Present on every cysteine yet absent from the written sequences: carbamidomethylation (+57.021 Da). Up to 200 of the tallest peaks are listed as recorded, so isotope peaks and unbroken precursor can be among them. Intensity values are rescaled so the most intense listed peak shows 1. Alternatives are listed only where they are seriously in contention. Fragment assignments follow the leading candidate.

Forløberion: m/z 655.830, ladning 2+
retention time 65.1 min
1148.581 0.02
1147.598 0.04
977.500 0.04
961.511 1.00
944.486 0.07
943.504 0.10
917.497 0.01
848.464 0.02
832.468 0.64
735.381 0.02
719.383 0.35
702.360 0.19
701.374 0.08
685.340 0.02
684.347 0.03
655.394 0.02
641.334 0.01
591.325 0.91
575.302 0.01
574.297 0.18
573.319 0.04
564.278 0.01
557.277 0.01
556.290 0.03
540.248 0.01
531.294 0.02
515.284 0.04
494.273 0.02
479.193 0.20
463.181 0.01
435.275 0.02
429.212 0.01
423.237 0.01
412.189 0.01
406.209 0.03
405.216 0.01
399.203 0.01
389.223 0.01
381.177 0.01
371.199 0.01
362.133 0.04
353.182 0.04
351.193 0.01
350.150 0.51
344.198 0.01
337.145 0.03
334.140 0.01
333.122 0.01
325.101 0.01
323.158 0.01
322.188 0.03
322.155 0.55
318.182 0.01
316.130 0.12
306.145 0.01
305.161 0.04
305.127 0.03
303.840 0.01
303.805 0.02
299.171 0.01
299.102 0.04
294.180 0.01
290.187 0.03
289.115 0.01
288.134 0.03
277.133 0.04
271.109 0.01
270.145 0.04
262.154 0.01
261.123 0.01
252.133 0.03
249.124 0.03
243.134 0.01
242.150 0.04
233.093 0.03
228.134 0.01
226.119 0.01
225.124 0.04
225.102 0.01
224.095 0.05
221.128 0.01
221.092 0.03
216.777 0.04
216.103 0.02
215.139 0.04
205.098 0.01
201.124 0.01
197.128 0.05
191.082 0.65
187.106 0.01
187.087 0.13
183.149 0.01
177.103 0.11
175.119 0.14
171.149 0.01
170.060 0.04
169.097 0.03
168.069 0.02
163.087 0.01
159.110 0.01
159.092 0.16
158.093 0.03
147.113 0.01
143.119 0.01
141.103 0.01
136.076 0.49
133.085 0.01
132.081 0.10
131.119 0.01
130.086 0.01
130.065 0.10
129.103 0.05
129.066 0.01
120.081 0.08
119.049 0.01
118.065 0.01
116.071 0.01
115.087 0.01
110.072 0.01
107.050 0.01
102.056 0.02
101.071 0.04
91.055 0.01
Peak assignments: y1 at 175.119 | y2 at 322.188 | y3 at 423.237 | y4 at 494.273 | y5 at 591.325 | y6 at 719.383 | y7 at 832.468 | y8 at 961.511 | y9 at 1147.598 | y9^2 at 574.297 | b2 at 350.150 | b3 at 479.193 | y1-NH3 at 158.093 | y2-NH3 at 305.161 | y3-NH3 at 406.209 | y5-H2O at 573.319 | y6-H2O at 701.374 | y6-NH3 at 702.360 | y6-H2O^2 at 351.193 | y8-H2O at 943.504 | y8-NH3 at 944.486 | a2 at 322.155 | int. PA-CO at 141.103 | int. PA at 169.097 | int. EI-CO at 215.139 | int. TF-CO at 221.128 | int. EI-H2O at 225.124 | int. QP at 226.119 | int. IQ at 242.150 | int. EI at 243.134 | int. TF at 249.124 | int. PAT-H2O at 252.133 | int. PAT at 270.145 | int. WE-CO at 288.134 | int. WE at 316.130 | int. WEI at 429.212 | Imm-Q at 101.071 | Imm-E at 102.056 | Imm-F at 120.081 | Imm-Y at 136.076 | Imm-W at 159.092 | a2+i at 323.158
Candidate peptides: {"YWEIQPATFR": "99%"}
Modified residues: none; Chemical formula: C63H87N15O16; Calculated monoisotopic mass: 1309.6455 Da; Organism: Mus musculus; Measured neutral mass: 1309.645 Da; Order taken from the database: none

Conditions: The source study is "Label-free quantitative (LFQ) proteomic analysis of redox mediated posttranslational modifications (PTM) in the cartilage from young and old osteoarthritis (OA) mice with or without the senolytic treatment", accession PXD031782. Derived from Mus musculus. Proteins were cut into peptides with trypsin. The instrument used was Q Exactive HF.